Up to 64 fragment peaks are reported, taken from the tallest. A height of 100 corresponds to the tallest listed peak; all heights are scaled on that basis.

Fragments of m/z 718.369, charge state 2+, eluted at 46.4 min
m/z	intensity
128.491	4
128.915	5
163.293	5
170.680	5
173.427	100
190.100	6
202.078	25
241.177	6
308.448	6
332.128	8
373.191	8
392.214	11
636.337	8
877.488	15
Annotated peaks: 392.214 = y4+; 636.337 = y6+; 877.488 = y8+
Best match: GAAEMVLQMISASK (low)
Measured neutral mass: 1434.723 Da

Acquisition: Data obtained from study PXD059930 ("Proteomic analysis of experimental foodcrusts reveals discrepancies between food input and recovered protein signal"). The digest was prepared with trypsin. Precursors were fragmented using HCD; instrument: Orbitrap Fusion.